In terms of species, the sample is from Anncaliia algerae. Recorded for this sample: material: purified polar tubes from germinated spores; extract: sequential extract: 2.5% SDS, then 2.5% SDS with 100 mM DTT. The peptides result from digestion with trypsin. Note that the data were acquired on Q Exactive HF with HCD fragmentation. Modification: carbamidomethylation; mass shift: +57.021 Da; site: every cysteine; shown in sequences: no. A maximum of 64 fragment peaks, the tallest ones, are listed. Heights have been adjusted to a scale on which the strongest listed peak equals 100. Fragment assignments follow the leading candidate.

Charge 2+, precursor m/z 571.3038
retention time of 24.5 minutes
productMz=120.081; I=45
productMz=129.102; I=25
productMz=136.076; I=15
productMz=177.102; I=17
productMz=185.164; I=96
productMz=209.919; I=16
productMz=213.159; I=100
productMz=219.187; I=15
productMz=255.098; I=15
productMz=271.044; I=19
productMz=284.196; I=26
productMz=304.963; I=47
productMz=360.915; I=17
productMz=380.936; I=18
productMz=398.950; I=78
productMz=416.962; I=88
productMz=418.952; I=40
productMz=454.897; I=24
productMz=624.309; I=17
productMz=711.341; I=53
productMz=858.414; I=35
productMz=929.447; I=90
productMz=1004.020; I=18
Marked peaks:
- 120.081: Imm-F
- 185.164: a2
- 213.159: b2
- 284.196: b3
- 624.309: y6
- 711.341: y7
- 858.414: y8
- 929.447: y9
Ranked matches:
1) IVAFSSFGGTR [probable]
Mods: none; Molecular formula: C52H80N14O15; Calculated monoisotopic mass: 1140.5928 Da; Precursor mass error: +0.3 ppm; Intensity explained: 50%; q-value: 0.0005; From protein: NADP-dependent oxidoreductase domain-containing protein (H312_01173, A0A059F2A8); Taxon: Anncaliia algerae